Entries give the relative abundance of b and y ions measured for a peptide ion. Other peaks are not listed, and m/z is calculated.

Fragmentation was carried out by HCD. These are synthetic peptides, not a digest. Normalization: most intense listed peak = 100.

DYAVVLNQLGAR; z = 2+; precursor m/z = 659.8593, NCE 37
175.1190 (14) = y1,
246.1561 (3) = y2,
279.0975 (100) = b2,
303.1775 (14) = y3,
350.1347 (78) = b3,
416.2616 (10) = y4,
449.2031 (16) = b4,
544.3202 (8) = y5,
548.2715 (3) = b5,
658.3631 (35) = y6,
771.4471 (60) = y7,
870.5156 (79) = y8,
969.5840 (28) = y9,
1040.6211 (16) = y10

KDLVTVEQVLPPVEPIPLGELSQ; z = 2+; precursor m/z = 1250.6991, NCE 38
147.0764 (39) = y1,
234.1084 (37) = y2,
244.1292 (29) = b2,
347.1925 (13) = y3,
357.2133 (15) = b3,
456.2816 (26) = b4,
533.2566 (9) = y5,
557.3293 (20) = b5,
646.3406 (6) = y6,
656.3978 (25) = b6,
743.3934 (100) = y7,
785.4404 (20) = b7,
913.4989 (38) = b8,
953.5302 (11) = y9,
984.5745 (8) = b18 2+,
1012.5673 (43) = b9,
1125.6514 (35) = b10,
1222.7042 (5) = b11,
1375.7467 (25) = y13

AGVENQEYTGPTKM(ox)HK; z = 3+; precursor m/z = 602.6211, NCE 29
129.0659 (5) = b2,
147.1128 (6) = y1,
228.1343 (14) = b3,
284.1717 (3) = y2,
357.1768 (5) = b4,
407.7156 (4) = y7 2+,
431.2071 (2) = y3,
458.2395 (3) = y8 2+,
471.2198 (3) = b5,
539.7711 (9) = y9 2+,
604.2924 (16) = y10 2+,
668.3217 (17) = y11 2+,
725.3432 (60) = y12 2+,
757.4025 (4) = y6,
789.8645 (100) = y13 2+,
814.4240 (9) = y7,
830.3752 (4) = b15 2+,
839.3987 (15) = y14 2+,
867.9094 (17) = y15 2+,
915.4717 (8) = y8,
1078.5350 (5) = y9,
1207.5776 (4) = y10